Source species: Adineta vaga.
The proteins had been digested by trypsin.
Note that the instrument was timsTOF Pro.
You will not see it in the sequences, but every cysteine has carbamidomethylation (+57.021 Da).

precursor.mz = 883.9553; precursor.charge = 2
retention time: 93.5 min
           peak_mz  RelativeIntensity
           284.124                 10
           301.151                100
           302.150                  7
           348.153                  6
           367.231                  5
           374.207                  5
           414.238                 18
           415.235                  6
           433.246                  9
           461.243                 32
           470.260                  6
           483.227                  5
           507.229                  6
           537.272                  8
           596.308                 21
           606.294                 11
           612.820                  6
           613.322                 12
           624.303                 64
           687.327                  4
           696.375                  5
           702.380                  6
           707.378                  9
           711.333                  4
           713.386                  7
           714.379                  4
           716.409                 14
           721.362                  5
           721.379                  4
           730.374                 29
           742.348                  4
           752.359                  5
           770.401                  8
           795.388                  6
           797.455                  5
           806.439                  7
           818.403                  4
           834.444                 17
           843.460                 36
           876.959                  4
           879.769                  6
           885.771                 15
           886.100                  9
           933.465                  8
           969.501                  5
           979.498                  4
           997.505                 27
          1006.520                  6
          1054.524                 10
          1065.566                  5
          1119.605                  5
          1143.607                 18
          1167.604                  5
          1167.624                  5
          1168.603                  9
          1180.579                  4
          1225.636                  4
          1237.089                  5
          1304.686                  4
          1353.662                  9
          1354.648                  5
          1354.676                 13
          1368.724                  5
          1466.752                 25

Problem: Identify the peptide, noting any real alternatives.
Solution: SPYLYPLYGLGELPQG (prob. 0.99)

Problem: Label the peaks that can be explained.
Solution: 301.151 (y(3)), 624.303 (b(5)), 461.243 (b(4)), 997.505 (b(8)), 1466.752 (b(13)), 596.308 (a(5)), 1143.607 (y(11)), 414.238 (y(4)), 834.444 (b(7)), 1354.676 (b(12) isotope), 606.294 (b(5)-H2O), 1054.524 (b(9)), 284.124 (y(3)-NH3), 1353.662 (b(12)), 433.246 (a(4)), 537.272 (int(PYLY)), 770.401 (y(8)), 933.465 (y(9)), 713.386 (y(7)), 806.439 (a(7)), 348.153 (b(3)), 374.207 (int(PYL)), 721.362 (b(6)), 1167.604 (b(10)), 979.498 (b(8)-H2O)

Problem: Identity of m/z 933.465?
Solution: It is y(9) at m/z 933.465: the last 9 residues (YGLGELPQG), charge 1+.

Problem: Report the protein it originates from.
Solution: DUF4200 domain-containing protein (XAT740_LOCUS7468, A0A813YV36, Adineta ricciae), residues 220 to 235 (shared; other genes: 9).

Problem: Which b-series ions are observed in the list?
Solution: b3, b4, b5, b6, b7, b8, b9, b10, b12 and b13.

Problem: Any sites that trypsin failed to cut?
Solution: Count: 0.